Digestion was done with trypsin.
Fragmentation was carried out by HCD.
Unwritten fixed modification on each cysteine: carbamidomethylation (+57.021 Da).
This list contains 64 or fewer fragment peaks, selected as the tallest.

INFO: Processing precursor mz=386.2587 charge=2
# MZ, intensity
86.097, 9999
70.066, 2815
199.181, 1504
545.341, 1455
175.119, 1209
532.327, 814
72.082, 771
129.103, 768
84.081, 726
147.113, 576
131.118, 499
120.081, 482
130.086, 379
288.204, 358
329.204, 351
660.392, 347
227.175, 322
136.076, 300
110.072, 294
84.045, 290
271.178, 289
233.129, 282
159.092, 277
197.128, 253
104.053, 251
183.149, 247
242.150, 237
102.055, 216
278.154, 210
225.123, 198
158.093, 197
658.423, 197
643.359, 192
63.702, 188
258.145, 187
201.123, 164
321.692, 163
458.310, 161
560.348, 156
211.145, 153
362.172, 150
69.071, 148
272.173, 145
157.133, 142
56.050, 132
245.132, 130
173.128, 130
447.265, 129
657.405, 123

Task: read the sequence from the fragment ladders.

Precursor: m/z 386.2587; charge: 2+; neutral mass: 770.503 Da.

y series (read from the C-terminus; start 19.018, water plus a proton):
y1 175.119: +156.101 = R
y2 288.204: +113.085 = L/I
y4 458.310: +170.106 = a gap, perhaps A + V, or G + L/I
y5 545.341: +87.031 = S
y6 658.423: +113.082 = L/I
Intact peptide (MH+) less the final y ion: 113.09 = L/I

Together the steps give LLS(170.106 Da)LR, with each open stretch written as its mass. L = Leu or Ile.

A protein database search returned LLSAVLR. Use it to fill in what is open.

170.106 Da is AV, whose residues add up to 170.106.
Peptide mass: 770.501 Da (calculated).

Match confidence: 0.90
Peak identities:
175.119	y1
288.204	y2
458.310	y4
545.341	y5
658.423	y6
227.175	b2
158.093	y1-NH3
271.178	y2-NH3
199.181	a2
173.128	int(LS-CO)
201.123	int(LS)
258.145	int(SAV)
72.082	V immonium
86.097	L/I immonium